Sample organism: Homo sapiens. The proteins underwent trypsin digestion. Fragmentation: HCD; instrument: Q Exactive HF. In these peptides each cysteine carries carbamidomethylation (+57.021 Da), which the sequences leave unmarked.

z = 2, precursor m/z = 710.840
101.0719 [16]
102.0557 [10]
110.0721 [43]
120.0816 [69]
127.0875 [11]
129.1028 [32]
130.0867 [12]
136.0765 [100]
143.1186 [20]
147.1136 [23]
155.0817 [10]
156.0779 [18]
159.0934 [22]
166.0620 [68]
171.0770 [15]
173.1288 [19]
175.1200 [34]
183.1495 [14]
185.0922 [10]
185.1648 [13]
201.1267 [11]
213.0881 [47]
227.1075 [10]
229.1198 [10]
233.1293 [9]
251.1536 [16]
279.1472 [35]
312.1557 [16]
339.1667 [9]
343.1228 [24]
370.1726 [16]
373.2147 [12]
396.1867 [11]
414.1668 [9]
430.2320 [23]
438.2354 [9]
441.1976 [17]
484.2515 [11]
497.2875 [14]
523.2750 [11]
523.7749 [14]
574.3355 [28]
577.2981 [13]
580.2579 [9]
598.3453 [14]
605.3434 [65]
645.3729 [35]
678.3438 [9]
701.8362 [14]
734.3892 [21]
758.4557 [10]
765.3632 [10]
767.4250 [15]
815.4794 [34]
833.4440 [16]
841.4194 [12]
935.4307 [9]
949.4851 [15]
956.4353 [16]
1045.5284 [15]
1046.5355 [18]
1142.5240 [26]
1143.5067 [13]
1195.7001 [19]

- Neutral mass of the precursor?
  First m/z − 1.00728, then × 2: 1419.665 Da.

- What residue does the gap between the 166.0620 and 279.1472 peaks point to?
  Observed difference: 113.0852. Matching residue: leucine or isoleucine (L/I). Residue mass: 113.0841.

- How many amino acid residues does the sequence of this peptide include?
  11 residues in total.

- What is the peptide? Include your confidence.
  [Formyl]-HLWDYTFGPEK
Match confidence: 90%
Could also be: nothing close

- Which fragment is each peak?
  [(102.0557, "immonium E"), (110.0721, "immonium H"), (120.0816, "immonium F"), (129.1028, "y1-H2O"), (130.0867, "y1-NH3"), (136.0765, "immonium Y"), (147.1136, "y1"), (159.0934, "immonium W"), (166.0620, "b1"), (251.1536, "a2"), (279.1472, "b2"), (373.2147, "y3"), (430.2320, "y4"), (577.2981, "y5"), (580.2579, "b4"), (678.3438, "y6"), (701.8362, "precursor-H2O^2"), (841.4194, "y7"), (956.4353, "y8"), (1142.5240, "y9")]